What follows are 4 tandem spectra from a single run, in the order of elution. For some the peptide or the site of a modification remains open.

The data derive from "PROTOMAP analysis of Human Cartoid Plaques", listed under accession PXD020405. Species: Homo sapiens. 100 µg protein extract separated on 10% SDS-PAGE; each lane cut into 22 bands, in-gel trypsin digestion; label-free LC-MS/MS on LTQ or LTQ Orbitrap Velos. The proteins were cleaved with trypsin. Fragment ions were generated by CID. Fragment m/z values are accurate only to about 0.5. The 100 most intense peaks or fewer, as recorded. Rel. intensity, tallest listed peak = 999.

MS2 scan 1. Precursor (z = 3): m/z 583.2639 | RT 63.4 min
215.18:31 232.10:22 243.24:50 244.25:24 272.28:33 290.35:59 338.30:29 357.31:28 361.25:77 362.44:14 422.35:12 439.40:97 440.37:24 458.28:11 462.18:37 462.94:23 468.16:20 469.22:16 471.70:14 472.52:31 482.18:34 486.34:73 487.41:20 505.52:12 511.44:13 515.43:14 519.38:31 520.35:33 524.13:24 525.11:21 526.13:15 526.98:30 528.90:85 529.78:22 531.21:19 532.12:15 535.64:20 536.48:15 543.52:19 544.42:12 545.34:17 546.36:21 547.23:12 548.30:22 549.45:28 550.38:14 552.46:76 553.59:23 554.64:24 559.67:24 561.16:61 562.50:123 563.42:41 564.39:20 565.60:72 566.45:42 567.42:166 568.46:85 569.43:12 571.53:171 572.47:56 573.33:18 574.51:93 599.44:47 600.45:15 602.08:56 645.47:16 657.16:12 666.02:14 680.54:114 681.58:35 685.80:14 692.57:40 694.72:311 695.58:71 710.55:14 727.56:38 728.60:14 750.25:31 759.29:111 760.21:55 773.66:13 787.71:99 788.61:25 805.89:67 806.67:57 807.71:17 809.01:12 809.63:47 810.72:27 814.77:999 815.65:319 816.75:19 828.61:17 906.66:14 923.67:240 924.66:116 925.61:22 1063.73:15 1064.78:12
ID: C(pam)GEGQVC(cam)HNLPGSYR (0.40)
Neutral mass: 1746.770 Da
Peak annotations:
b2: 232.10
y2: 338.30
b3: 361.25
b3 isotope: 362.44
y4: 482.18
b9(2+): 528.90
b5: 546.36
y9(2+): 552.46
y12(2+): 694.72
y13(2+): 759.29
y14(2+) or b14(2+): 787.71

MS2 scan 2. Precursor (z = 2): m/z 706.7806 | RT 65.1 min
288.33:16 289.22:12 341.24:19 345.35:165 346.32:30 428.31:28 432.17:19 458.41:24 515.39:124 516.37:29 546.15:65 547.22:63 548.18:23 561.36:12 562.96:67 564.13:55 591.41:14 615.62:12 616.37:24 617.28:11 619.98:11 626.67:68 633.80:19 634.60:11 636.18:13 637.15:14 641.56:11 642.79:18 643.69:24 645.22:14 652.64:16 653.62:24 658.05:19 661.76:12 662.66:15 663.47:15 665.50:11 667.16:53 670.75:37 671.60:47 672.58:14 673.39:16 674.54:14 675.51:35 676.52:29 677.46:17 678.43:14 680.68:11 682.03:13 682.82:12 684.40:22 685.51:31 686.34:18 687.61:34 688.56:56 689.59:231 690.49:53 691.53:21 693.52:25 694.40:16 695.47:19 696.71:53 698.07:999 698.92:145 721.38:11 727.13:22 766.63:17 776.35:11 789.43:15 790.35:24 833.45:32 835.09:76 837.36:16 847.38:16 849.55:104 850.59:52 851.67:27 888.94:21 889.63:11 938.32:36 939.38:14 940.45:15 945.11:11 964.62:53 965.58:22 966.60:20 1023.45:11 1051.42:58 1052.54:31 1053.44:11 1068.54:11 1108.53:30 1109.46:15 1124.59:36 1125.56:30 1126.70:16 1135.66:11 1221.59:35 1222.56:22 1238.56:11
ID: QC(cam)C(cam)DC(cam)C(pam)GLGLR (0.90)
Molecular formula: C52H89N19O19S4; Error: +0.1 ppm; From protein: Fibulin-2 (FBLN2, P98095); Species: Homo sapiens; Neutral mass: 1411.547 Da
Peak annotations:
y3: 345.35
y4: 458.41
y5: 515.39
y5 isotope: 516.37
b4-H2O: 546.15
y9(2+): 562.96
y6: 689.59
y6 isotope: 690.49
precursor-H2O(2+): 698.07
y7: 849.55
y7 isotope: 850.59
b7-NH3: 938.32
b7-NH3 isotope: 939.38
y8: 964.62
y8 isotope: 965.58
b8-NH3: 1051.42
b8-NH3 isotope: 1052.54
b9-NH3: 1108.53
b9-NH3 isotope: 1109.46
y9: 1124.59
b10-NH3: 1221.59
b10-NH3 isotope: 1222.56

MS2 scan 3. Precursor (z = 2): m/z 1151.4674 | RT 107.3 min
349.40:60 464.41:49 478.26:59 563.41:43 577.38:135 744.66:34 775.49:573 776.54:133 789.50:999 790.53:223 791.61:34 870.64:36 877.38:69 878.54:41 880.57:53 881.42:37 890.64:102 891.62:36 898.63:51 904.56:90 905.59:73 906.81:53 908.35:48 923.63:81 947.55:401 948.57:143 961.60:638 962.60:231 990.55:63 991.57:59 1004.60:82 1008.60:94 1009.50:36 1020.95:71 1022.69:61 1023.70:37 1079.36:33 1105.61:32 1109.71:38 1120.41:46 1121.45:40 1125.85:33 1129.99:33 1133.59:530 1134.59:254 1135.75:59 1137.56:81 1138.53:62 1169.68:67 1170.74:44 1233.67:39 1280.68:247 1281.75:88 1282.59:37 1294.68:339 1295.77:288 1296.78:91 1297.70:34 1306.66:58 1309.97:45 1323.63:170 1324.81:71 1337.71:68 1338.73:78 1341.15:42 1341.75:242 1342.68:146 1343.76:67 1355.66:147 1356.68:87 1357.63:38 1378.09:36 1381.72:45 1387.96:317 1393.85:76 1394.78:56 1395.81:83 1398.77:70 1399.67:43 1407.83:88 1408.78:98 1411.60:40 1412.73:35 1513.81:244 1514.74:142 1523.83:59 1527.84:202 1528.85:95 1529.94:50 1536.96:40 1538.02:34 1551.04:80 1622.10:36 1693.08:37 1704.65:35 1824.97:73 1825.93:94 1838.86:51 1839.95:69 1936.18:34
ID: TC(cam)SEC(cam)QELFWGDPD(me)VEC(cam)R (0.30); or TC(cam)SEC(cam)QELFWGD(me)PDVEC(cam)R (0.25); or TC(cam)SEC(cam)QE(me)LFWGDPDVEC(cam)R (0.10); or TC(cam)SEC(cam)QELFWGDPDVE(me)C(cam)R (0.05)
Neutral mass: 2300.920 Da
Peak annotations for the leading candidate:
b3: 349.40
y3: 464.41
b4: 478.26
y4: 563.41
y6: 789.50
y6 isotope: 790.53
b7-H2O: 877.38
y7: 904.56
y8: 961.60
y8 isotope: 962.60
b8-H2O: 990.55
b8: 1008.60
b8 isotope: 1009.50
b9-H2O: 1137.56
y10: 1294.68
y10 isotope: 1295.77
b10-H2O: 1323.63
b10: 1341.75
b10 isotope: 1342.68
b11-NH3: 1381.72
b11: 1398.77
b11 isotope: 1399.67
y11: 1407.83
b12: 1513.81
b12 isotope: 1514.74
y12: 1536.96
y12 isotope: 1538.02
y14: 1824.97
y14 isotope: 1825.93
b15: 1838.86
b15 isotope: 1839.95

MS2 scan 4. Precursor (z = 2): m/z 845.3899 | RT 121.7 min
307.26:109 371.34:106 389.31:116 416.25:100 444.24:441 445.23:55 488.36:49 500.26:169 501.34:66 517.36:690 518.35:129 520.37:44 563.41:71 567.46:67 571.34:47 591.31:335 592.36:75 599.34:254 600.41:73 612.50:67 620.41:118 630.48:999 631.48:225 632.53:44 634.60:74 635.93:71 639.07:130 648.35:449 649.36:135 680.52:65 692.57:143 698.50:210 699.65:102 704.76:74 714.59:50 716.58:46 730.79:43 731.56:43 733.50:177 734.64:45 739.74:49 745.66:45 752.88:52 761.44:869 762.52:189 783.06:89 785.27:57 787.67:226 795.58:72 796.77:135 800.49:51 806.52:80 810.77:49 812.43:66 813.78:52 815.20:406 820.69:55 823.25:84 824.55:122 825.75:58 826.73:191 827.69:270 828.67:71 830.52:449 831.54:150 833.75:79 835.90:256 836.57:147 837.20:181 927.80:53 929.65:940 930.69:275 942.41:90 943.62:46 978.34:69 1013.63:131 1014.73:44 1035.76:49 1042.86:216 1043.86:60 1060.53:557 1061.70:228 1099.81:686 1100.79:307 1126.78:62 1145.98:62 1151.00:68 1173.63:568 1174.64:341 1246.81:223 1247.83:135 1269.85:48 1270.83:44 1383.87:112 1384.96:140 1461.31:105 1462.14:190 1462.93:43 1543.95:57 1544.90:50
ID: unknown
Neutral mass: 1688.765 Da